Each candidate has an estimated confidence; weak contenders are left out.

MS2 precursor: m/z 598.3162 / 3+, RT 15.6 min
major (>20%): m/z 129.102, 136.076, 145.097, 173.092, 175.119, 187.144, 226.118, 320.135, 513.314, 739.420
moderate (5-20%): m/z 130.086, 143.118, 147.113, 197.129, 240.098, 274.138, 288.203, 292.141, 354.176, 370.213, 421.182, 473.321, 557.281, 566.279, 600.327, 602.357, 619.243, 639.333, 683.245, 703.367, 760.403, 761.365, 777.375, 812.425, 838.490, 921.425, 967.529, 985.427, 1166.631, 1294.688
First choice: TATPQQAQEVHEK[+57.0215]LR
Posterior probability: 80%
Other contenders: TATPQQAQEVHE[+57.0215]KLR, 5%
Protein's organism: Homo sapiens
Precursor neutral mass: 1791.927 Da
Ion assignments (best match): [(173.09, "b2"), (175.12, "y1"), (145.10, "a2"), (739.42, "y5"), (602.36, "y4"), (703.37, "y11-17^2"), (354.18, "internal-PQQ"), (473.32, "y3"), (760.40, "y12^2"), (838.49, "y6"), (1166.63, "y9"), (1294.69, "y10"), (288.20, "y2"), (639.33, "y10-17^2"), (967.53, "y7"), (370.21, "y5^2"), (274.14, "b3")]

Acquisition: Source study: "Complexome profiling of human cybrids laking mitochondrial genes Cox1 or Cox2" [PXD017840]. Sampled organism(s): Homo sapiens. Sample details: run type: fraction series; strain: 143B osteosarcoma-derived cybrid; genotype: lacking mitochondrial MT-CO1 (Cox1); extract: blue-native gel slice, in-gel tryptic digest; fraction: 36. The proteins were cleaved with trypsin. Tandem mass spectra were obtained on Q Exactive by means of HCD fragmentation.